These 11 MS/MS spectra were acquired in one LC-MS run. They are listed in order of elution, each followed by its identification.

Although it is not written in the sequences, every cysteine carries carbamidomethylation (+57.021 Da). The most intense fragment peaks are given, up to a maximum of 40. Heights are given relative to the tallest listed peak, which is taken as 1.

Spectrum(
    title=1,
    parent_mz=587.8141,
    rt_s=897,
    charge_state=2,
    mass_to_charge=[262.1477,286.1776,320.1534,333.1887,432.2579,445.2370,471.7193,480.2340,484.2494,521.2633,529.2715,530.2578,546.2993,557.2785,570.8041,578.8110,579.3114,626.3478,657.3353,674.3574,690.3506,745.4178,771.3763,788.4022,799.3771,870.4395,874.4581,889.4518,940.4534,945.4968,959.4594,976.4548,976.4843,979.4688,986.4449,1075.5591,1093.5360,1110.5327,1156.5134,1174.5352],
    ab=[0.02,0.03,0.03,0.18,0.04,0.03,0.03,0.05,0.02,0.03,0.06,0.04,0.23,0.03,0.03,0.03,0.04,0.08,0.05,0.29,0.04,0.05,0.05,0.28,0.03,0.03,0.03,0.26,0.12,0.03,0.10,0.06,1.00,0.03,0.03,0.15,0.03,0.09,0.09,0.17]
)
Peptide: VVSTNQNVASR (prob. 0.99)
Chemical formula: C47H83N17O18 | Monoisotopic mass: 1173.6102 Da | Cleavages seen: 9 of 10 | Precursor neutral mass: 1173.614 Da
Matched peaks:
m/z 262.1477: y2
m/z 286.1776: b3
m/z 333.1887: y3
m/z 432.2579: y4
m/z 480.2340: y9-NH3^2+
m/z 529.2715: y5-NH3
m/z 546.2993: y5
m/z 578.8110: precursor-H2O^2+
m/z 579.3114: precursor-H2O^2+ 13C
m/z 657.3353: y6-NH3
m/z 674.3574: y6
m/z 771.3763: y7-NH3
m/z 788.4022: y7
m/z 889.4518: y8
m/z 959.4594: y9-NH3
m/z 976.4843: y9
m/z 1075.5591: y10

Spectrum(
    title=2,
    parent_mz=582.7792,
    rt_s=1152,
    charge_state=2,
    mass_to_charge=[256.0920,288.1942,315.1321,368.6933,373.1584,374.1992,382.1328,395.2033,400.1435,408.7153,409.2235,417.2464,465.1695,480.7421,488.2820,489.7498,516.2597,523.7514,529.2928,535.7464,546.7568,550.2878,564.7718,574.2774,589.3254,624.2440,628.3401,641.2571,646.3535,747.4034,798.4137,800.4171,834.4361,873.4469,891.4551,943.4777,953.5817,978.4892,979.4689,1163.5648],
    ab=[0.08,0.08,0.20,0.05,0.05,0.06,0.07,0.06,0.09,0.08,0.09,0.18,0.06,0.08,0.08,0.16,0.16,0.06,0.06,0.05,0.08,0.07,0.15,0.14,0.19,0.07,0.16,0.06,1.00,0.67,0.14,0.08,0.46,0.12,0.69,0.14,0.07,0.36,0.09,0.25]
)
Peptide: N[+0.9840]ASGSTGTAELR (prob. 0.98)
Chemical formula: C45H77N15O21 | Monoisotopic mass: 1163.5418 Da | Cleavages seen: 8 of 11 | Precursor neutral mass: 1163.544 Da
Matched peaks:
m/z 256.0920: b3-H2O
m/z 374.1992: y7^2+
m/z 400.1435: b5-H2O
m/z 408.7153: y8-H2O^2+
m/z 417.2464: y3
m/z 480.7421: y10-H2O^2+
m/z 488.2820: y4
m/z 489.7498: y10^2+
m/z 516.2597: y11-H2O^2+
m/z 589.3254: y5
m/z 628.3401: y6-H2O
m/z 646.3535: y6
m/z 747.4034: y7
m/z 834.4361: y8
m/z 873.4469: y9-H2O
m/z 891.4551: y9
m/z 978.4892: y10

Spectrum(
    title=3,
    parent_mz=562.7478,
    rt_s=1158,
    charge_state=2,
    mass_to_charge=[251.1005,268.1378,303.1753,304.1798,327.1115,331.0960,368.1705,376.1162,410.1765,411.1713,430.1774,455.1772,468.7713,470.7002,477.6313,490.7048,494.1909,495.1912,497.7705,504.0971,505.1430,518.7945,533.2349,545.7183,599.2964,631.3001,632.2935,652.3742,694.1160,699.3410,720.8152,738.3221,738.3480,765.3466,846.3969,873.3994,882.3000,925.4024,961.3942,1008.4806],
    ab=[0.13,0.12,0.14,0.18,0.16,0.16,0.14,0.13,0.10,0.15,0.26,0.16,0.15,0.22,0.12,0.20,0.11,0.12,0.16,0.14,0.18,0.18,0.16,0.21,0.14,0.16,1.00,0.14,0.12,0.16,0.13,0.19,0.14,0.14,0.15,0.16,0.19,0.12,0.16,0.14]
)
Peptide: YDDVVN[+0.9840]DQR (prob. 0.90) / YDDVVNDQ[+0.9840]R (prob. 0.05)
The fragments leave the site open.
Chemical formula: C46H69N13O20 | Monoisotopic mass: 1123.4782 Da | Cleavages seen: 4 of 8 | Precursor neutral mass: 1123.481 Da
Matched peaks (first sequence):
m/z 251.1005: a2
m/z 303.1753: y2
m/z 376.1162: b3-H2O
m/z 533.2349: y4
m/z 632.2935: y5
m/z 846.3969: y7

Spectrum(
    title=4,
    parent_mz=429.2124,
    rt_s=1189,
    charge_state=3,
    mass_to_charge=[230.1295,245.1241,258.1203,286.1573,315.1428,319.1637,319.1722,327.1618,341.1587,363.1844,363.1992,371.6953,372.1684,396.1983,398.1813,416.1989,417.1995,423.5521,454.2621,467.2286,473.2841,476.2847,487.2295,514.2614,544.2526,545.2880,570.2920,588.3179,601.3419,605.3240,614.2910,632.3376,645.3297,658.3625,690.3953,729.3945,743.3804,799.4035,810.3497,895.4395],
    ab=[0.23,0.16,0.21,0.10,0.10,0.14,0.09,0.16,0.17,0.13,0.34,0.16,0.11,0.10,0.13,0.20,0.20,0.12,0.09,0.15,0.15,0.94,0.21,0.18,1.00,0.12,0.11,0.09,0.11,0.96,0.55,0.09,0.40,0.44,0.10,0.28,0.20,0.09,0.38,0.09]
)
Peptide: QFT[-18.0106]GAGHELTSR (prob. 0.85)
Chemical formula: C55H84N18O18 | Monoisotopic mass: 1284.6211 Da | Cleavages seen: 6 of 11 | Precursor neutral mass: 1284.615 Da
Matched peaks:
m/z 230.1295: y4-NH3^2+
m/z 245.1241: y2-NH3
m/z 258.1203: b2-H2O
m/z 341.1587: b7^2+
m/z 363.1844: y6-NH3^2+
m/z 363.1992: y3
m/z 371.6953: y6^2+
m/z 398.1813: b4-H2O
m/z 416.1989: b4
m/z 476.2847: y4
m/z 487.2295: b5
m/z 544.2526: b6
m/z 605.3240: y5
m/z 799.4035: y7
m/z 810.3497: b8

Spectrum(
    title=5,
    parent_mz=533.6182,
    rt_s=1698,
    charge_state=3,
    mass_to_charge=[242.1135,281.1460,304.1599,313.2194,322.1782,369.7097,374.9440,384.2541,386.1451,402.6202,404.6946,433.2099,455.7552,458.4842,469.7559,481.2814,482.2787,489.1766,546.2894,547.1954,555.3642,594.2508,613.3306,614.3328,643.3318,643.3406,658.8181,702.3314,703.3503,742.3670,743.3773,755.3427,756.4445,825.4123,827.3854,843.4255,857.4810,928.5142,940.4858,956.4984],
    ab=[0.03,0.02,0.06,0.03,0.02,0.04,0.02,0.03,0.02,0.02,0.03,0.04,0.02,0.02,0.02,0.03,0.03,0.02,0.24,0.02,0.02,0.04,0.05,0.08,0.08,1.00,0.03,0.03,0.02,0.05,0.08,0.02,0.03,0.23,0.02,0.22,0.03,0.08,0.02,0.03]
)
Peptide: KAIANDETLPLEER (prob. 0.99)
Chemical formula: C68H115N19O25 | Monoisotopic mass: 1597.8312 Da | Cleavages seen: 9 of 13 | Precursor neutral mass: 1597.833 Da
Matched peaks:
m/z 304.1599: y2
m/z 313.2194: b3
m/z 322.1782: y5^2+
m/z 369.7097: y6-H2O^2+
m/z 384.2541: b4
m/z 433.2099: y3
m/z 469.7559: b9-H2O^2+
m/z 481.2814: b5-NH3
m/z 546.2894: y4
m/z 613.3306: b6
m/z 643.3406: y5
m/z 742.3670: b7
m/z 825.4123: b8-H2O
m/z 843.4255: b8
m/z 857.4810: y7
m/z 928.5142: a9
m/z 956.4984: b9

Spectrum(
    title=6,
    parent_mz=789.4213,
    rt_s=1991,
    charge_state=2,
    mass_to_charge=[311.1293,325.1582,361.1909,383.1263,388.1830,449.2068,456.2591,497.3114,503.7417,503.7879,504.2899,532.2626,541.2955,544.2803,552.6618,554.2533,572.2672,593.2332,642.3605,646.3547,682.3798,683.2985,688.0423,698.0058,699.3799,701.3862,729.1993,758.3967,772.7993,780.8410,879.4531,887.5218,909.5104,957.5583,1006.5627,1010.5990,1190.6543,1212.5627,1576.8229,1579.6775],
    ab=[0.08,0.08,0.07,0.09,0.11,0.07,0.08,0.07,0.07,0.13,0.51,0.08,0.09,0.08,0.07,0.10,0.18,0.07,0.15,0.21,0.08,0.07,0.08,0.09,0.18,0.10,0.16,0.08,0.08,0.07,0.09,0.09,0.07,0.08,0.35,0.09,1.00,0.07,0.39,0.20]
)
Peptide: AGSATPSPPIGPALGQ[+0.9840]R (prob. 0.85)
Chemical formula: C68H112N20O23 | Monoisotopic mass: 1576.8209 Da | Cleavages seen: 6 of 16 | Precursor neutral mass: 1576.828 Da
Matched peaks:
m/z 388.1830: b5
m/z 456.2591: y4-H2O
m/z 503.7879: y10^2+
m/z 554.2533: b7-H2O
m/z 572.2672: b7
m/z 642.3605: y6
m/z 646.3547: y13^2+
m/z 699.3799: y7
m/z 879.4531: b10
m/z 909.5104: y9
m/z 1006.5627: y10
m/z 1190.6543: y12

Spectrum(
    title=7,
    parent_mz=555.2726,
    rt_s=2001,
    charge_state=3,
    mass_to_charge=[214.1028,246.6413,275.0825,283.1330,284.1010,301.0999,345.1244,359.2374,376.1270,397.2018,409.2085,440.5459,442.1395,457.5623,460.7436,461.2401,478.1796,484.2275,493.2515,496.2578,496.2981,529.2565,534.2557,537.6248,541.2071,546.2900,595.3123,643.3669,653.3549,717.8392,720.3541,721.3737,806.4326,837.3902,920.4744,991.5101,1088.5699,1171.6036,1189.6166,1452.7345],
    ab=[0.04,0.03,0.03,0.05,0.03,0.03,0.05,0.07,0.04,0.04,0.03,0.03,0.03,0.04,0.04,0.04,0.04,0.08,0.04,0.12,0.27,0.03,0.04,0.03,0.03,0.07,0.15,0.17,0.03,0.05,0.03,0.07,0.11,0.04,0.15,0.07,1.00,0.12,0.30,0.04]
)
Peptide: VNCTTPANYFHALR (prob. 0.99)
Chemical formula: C73H110N22O21S | Monoisotopic mass: 1662.7937 Da | Cleavages seen: 8 of 13 | Precursor neutral mass: 1662.796 Da
Matched peaks:
m/z 275.0825: int NC
m/z 359.2374: y3
m/z 376.1270: int NCT
m/z 460.7436: y7^2+
m/z 496.2578: y8^2+
m/z 496.2981: y4
m/z 595.3123: y10^2+
m/z 643.3669: y5
m/z 806.4326: y6
m/z 920.4744: y7
m/z 991.5101: y8
m/z 1088.5699: y9
m/z 1171.6036: y10-H2O
m/z 1189.6166: y10

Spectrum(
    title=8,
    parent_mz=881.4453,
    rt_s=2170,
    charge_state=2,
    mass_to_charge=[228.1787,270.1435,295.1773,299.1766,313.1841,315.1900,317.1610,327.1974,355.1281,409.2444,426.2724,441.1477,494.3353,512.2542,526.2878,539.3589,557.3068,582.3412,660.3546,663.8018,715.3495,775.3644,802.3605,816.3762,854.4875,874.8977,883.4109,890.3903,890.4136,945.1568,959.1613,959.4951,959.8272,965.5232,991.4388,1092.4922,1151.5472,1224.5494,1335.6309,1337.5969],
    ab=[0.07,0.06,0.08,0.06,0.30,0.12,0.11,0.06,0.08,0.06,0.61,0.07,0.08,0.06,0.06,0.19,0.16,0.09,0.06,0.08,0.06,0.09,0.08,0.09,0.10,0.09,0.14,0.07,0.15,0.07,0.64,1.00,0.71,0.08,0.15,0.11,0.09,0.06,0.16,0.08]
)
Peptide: NVVLIMTTN[+0.9840]AGASDAQR (prob. 0.85)
Chemical formula: C72H124N22O27S | Monoisotopic mass: 1760.8727 Da | Cleavages seen: 7 of 16 | Precursor neutral mass: 1760.876 Da
Matched peaks:
m/z 295.1773: b3-H2O
m/z 313.1841: b3
m/z 409.2444: b4-NH3
m/z 426.2724: b4
m/z 539.3589: b5
m/z 775.3644: y8
m/z 854.4875: b8-H2O
m/z 890.3903: y9
m/z 991.4388: y10
m/z 1092.4922: y11

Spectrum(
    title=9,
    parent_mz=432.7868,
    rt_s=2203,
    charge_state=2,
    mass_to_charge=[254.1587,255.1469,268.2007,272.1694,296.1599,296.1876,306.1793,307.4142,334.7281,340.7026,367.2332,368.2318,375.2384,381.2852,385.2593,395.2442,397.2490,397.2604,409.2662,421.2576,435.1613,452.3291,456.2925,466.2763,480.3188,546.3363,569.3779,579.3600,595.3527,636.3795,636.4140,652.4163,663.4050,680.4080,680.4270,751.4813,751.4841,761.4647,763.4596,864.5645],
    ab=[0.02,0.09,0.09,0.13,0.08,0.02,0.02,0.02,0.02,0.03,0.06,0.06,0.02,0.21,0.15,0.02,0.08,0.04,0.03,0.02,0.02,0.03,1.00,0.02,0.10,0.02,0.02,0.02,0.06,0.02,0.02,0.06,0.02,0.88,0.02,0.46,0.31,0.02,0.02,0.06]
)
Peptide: LVT[-18.0106]IALPR (prob. 0.90)
Chemical formula: C41H73N11O9 | Monoisotopic mass: 863.5593 Da | Cleavages seen: 6 of 7 | Precursor neutral mass: 863.559 Da
Matched peaks:
m/z 255.1469: y2-NH3
m/z 268.2007: a3
m/z 272.1694: y2
m/z 367.2332: int VT[-18.0106]IA
m/z 368.2318: y3-NH3
m/z 385.2593: y3
m/z 456.2925: y4
m/z 480.3188: b5
m/z 569.3779: y5
m/z 652.4163: y6
m/z 751.4813: y7
m/z 864.5645: precursor

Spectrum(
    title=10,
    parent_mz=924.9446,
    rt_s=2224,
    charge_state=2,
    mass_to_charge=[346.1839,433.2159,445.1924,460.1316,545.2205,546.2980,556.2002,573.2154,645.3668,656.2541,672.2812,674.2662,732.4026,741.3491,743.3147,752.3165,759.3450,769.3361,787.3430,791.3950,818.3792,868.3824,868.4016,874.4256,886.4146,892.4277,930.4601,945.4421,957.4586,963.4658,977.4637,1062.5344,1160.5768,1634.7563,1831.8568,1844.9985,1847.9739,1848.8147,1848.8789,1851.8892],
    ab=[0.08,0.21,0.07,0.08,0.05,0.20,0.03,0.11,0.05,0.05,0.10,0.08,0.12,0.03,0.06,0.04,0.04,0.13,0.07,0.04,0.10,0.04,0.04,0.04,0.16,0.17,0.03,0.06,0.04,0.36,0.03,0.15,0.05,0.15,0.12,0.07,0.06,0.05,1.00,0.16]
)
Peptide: TIN[+0.9840]DNDLVACSVLSGNR (prob. 0.90)
Chemical formula: C74H125N23O30S | Monoisotopic mass: 1847.8683 Da | Cleavages seen: 12 of 16 | Precursor neutral mass: 1847.875 Da
Matched peaks:
m/z 346.1839: y3
m/z 433.2159: y4
m/z 445.1924: b4
m/z 460.1316: int N[+0.9840]DND
m/z 546.2980: y5
m/z 645.3668: y6
m/z 656.2541: b6-H2O
m/z 674.2662: b6
m/z 732.4026: y7
m/z 769.3361: b7-H2O
m/z 787.3430: b7
m/z 868.4016: b8-H2O
m/z 874.4256: y16^2+
m/z 886.4146: b8
m/z 892.4277: y8
m/z 945.4421: y9-H2O
m/z 957.4586: b9
m/z 963.4658: y9
m/z 1062.5344: y10
m/z 1634.7563: y15
m/z 1848.8789: precursor

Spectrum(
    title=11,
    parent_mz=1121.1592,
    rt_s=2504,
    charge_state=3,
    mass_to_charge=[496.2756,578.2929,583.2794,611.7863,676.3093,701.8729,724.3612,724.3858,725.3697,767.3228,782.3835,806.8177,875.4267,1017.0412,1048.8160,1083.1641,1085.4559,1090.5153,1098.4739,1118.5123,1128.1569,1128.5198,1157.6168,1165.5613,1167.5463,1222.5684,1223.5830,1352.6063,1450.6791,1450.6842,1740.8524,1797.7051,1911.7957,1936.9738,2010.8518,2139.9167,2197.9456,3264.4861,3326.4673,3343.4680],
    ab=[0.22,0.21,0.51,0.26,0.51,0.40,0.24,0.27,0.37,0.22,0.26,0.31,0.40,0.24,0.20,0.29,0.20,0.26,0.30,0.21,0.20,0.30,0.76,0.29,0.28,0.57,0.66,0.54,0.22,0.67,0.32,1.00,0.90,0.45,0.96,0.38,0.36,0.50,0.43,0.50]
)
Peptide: CIYCGLCQEACPVDAIVEGPNTEFATETR isolated at M+1 (prob. 0.85)
Chemical formula: C140H218N38O50S4 | Monoisotopic mass: 3359.4567 Da | Cleavages seen: 8 of 28 | Precursor neutral mass: 3360.456 Da (M+1 peak)
Matched peaks:
m/z 496.2756: int PVDAI
m/z 583.2794: y10^2+
m/z 611.7863: y11^2+
m/z 676.3093: y12^2+
m/z 724.3612: y6
m/z 725.3697: y6 13C
m/z 767.3228: b6
m/z 782.3835: y14^2+
m/z 875.4267: y16^2+
m/z 1165.5613: y10
m/z 1222.5684: y11
m/z 1450.6791: y13
m/z 1797.7051: b15

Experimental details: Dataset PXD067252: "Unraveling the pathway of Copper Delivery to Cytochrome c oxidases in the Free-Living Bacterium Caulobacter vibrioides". This sample is of Caulobacter vibrioides NA1000 origin. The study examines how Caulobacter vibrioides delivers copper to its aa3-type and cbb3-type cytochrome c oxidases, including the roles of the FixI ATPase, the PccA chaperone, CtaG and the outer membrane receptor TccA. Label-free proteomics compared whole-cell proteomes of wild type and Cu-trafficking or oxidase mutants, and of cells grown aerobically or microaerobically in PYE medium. Sample conditions: strain: NA1000; material: whole cells. The protein sample was treated with trypsin for digestion. The mass spectrometer used for acquisition was timsTOF Pro.